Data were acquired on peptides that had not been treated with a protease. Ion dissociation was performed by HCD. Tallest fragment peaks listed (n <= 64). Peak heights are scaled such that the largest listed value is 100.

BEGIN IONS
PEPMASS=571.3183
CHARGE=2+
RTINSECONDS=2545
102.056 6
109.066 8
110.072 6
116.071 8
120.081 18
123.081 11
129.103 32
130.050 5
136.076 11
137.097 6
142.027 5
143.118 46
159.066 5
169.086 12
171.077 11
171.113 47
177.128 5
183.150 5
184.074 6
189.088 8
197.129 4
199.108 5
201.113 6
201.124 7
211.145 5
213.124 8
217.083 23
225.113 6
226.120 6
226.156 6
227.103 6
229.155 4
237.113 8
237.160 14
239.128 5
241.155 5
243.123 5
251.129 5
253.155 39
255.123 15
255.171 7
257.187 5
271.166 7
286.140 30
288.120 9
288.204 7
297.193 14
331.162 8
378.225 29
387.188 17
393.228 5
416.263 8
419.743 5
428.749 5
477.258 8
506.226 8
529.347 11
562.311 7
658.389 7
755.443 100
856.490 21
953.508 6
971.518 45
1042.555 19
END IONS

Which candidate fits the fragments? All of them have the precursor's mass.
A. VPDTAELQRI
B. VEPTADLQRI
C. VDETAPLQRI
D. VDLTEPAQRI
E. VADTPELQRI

The answer is E. Matched b and y ion counts: 6 for A, 4 for B, 4 for C, 3 for D and 13 for E.

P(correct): 99%
Fragment assignments:
| m/z | ion |
|---|---|
| 288.204 | y2 +RI |
| 416.263 | y3 +Q |
| 529.347 | y4 +L |
| 658.389 | y5 +E |
| 755.443 | y6 +P |
| 378.225 | y6++ |
| 856.490 | y7 +T |
| 428.749 | y7++ |
| 971.518 | y8 +D |
| 1042.555 | y9 +A |
| 171.113 | b2 +VA |
| 286.140 | b3 +D |
| 387.188 | b4 +T |
| 419.743 | y7-H2O++ |
| 953.508 | y8-H2O |
| 477.258 | y8-H2O++ |
| 143.118 | a2 |
| 562.311 | precursor-H2O++ |
| 189.088 | int DT-CO |
| 199.108 | int TP |
| 217.083 | int DT |
| 227.103 | int PE |
| 288.120 | int ADT |
| 102.056 | Imm-E |